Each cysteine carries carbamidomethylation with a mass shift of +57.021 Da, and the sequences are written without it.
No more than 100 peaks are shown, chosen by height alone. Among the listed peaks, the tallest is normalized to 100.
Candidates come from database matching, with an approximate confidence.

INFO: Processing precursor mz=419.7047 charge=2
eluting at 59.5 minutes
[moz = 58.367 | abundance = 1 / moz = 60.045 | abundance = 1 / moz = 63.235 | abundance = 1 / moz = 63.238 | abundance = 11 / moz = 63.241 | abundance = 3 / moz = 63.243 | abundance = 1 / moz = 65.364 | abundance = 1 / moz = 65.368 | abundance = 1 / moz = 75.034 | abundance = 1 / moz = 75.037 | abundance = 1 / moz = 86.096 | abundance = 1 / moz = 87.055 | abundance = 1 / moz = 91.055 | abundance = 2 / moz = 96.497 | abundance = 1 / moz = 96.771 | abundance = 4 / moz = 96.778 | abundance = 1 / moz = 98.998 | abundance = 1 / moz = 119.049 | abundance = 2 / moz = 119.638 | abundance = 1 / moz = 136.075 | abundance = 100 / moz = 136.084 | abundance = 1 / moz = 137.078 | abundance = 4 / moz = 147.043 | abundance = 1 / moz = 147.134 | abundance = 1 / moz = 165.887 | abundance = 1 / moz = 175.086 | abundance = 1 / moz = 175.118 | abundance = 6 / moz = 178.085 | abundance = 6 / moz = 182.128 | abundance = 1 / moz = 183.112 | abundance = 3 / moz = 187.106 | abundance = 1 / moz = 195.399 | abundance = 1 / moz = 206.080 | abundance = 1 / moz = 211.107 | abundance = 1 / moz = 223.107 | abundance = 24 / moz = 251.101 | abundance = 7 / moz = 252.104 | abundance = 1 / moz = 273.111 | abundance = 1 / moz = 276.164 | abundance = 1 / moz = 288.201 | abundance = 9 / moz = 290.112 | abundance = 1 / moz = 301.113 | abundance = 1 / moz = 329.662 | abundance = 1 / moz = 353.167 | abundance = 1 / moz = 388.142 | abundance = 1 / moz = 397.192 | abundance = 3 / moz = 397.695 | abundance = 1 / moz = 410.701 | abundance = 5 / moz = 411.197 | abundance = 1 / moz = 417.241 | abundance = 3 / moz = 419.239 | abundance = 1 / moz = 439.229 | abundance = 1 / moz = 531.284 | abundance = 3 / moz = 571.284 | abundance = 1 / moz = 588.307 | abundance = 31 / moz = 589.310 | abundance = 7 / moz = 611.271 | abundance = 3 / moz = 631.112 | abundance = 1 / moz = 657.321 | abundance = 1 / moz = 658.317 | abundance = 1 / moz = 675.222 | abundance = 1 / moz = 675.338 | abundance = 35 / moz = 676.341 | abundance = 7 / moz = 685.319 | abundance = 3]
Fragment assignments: 175.118 (y(1)); 288.201 (y(2)); 417.241 (y(3)); 531.284 (y(4)); 588.307 (y(5)); 675.338 (y(6)); 251.101 (b(2)); 571.284 (y(5)-17); 657.321 (y(6)-18); 329.662 (y(6)-17^2); 290.112 (b(3)-18); 223.107 (a(2)); 410.701 (precursor-18^2); 301.113 (internal GNE); 388.142 (internal SGNE); 60.045 (immonium S); 86.096 (immonium L/I); 87.055 (immonium N); 136.075 (immonium Y); 137.078 (immonium Y+i); 252.104 (b(2)+i); 589.310 (y(5)+i); 676.341 (y(6)+i)
Ranked matches:
#1 YSGNEIR: very strong, 99%
Modifications: none | Theoretical neutral mass: 837.3981 Da | Share of listed intensity explained: 79% | Backbone bonds with an ion: 6 of 6 | Precursor neutral mass: 837.395 Da | Order not shown by the fragments: none

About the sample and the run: The sample: organism: Synechococcus; treatment: cyanophage infection. Cleaved with trypsin. Instrument: Q Exactive; fragmentation: HCD.